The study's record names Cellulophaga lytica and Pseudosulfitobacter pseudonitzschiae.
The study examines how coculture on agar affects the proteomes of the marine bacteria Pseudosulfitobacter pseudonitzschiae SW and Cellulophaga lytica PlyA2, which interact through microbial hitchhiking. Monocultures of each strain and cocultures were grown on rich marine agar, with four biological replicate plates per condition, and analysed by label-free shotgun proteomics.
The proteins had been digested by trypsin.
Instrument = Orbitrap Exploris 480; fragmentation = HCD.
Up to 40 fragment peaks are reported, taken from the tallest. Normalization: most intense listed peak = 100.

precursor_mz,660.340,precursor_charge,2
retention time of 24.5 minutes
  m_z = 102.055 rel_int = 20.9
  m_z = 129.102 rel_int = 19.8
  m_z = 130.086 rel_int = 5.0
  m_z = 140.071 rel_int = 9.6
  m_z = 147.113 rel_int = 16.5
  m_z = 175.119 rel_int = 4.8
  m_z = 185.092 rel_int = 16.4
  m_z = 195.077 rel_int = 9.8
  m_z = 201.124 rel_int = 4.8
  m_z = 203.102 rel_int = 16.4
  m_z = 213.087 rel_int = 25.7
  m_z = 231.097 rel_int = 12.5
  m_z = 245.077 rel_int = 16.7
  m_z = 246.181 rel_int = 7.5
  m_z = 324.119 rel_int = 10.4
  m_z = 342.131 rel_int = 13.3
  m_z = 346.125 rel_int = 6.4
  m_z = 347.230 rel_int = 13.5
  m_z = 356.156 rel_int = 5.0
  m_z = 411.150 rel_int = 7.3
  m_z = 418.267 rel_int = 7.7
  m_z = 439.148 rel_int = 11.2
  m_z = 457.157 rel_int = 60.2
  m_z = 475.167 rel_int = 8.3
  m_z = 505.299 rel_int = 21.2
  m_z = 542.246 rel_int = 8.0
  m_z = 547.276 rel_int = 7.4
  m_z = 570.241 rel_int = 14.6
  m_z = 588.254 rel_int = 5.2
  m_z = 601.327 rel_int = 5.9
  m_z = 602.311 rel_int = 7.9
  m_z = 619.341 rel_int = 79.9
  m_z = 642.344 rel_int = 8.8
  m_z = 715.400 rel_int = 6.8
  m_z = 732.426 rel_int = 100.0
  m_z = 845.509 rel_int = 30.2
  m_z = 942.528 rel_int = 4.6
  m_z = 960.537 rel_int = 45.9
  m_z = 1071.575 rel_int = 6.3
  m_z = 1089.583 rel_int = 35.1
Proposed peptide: ETEDLLNSATVK, near certain
Modified residues: none; Protein's organism: Cellulophaga lytica
Annotation:
  m_z = 102.055 rel_int = 20.9 ion = a1
  m_z = 129.102 rel_int = 19.8 ion = y1-H2O
  m_z = 130.086 rel_int = 5.0 ion = y1-NH3
  m_z = 140.071 rel_int = 9.6 ion = n/a
  m_z = 147.113 rel_int = 16.5 ion = y1
  m_z = 175.119 rel_int = 4.8 ion = n/a
  m_z = 185.092 rel_int = 16.4 ion = n/a
  m_z = 195.077 rel_int = 9.8 ion = n/a
  m_z = 201.124 rel_int = 4.8 ion = internal TV
  m_z = 203.102 rel_int = 16.4 ion = a2
  m_z = 213.087 rel_int = 25.7 ion = b2-H2O
  m_z = 231.097 rel_int = 12.5 ion = b2
  m_z = 245.077 rel_int = 16.7 ion = internal ED
  m_z = 246.181 rel_int = 7.5 ion = y2
  m_z = 324.119 rel_int = 10.4 ion = n/a
  m_z = 342.131 rel_int = 13.3 ion = b3-H2O
  m_z = 346.125 rel_int = 6.4 ion = internal TED
  m_z = 347.230 rel_int = 13.5 ion = y3
  m_z = 356.156 rel_int = 5.0 ion = n/a
  m_z = 411.150 rel_int = 7.3 ion = n/a
  m_z = 418.267 rel_int = 7.7 ion = y4
  m_z = 439.148 rel_int = 11.2 ion = n/a
  m_z = 457.157 rel_int = 60.2 ion = b4-H2O
  m_z = 475.167 rel_int = 8.3 ion = b4
  m_z = 505.299 rel_int = 21.2 ion = y5
  m_z = 542.246 rel_int = 8.0 ion = n/a
  m_z = 547.276 rel_int = 7.4 ion = n/a
  m_z = 570.241 rel_int = 14.6 ion = b5-H2O
  m_z = 588.254 rel_int = 5.2 ion = b5
  m_z = 601.327 rel_int = 5.9 ion = y6-H2O
  m_z = 602.311 rel_int = 7.9 ion = y6-NH3
  m_z = 619.341 rel_int = 79.9 ion = y6
  m_z = 642.344 rel_int = 8.8 ion = n/a
  m_z = 715.400 rel_int = 6.8 ion = y7-NH3
  m_z = 732.426 rel_int = 100.0 ion = y7
  m_z = 845.509 rel_int = 30.2 ion = y8
  m_z = 942.528 rel_int = 4.6 ion = y9-H2O
  m_z = 960.537 rel_int = 45.9 ion = y9
  m_z = 1071.575 rel_int = 6.3 ion = y10-H2O
  m_z = 1089.583 rel_int = 35.1 ion = y10